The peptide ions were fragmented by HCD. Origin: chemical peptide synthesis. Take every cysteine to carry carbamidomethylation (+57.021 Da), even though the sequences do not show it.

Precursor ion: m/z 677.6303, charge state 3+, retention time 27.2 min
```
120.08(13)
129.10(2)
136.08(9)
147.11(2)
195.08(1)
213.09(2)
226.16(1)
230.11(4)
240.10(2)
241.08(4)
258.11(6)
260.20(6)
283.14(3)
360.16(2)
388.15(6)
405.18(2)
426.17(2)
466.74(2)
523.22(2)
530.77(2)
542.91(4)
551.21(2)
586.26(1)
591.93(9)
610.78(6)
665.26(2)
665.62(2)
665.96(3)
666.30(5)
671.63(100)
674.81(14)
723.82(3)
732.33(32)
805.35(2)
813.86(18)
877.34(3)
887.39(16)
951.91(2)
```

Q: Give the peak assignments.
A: y1 +K 147.11; y2 +L 260.20; y7++ 466.74; y8++ +Q 530.77; y9++ +C 610.78; y10++ +Q 674.81; y11++ +D 732.33; y12++ +Y 813.86; y12+++ 542.91; y13++ +F 887.39; y13+++ 591.93; y14++ +E 951.91; b2 +QE 258.11; b3 +F 405.18; y1-H2O 129.10; y10-NH3++ 666.30; y11-NH3++ 723.82; y12-NH3++ 805.35; b2-H2O 240.10; b2-NH3 241.08; b3-NH3 388.15; b4-NH3 551.21; b5-H2O 665.26; b13-H2O++ 877.34; a2 230.11; precursor-H2O+++ 671.63; int(FYD) 426.17; imm. F 120.08; imm. Y 136.08

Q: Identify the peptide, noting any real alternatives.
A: QEFYDQCQREEEELK
Confidence: 99%
Lower-ranked matches: -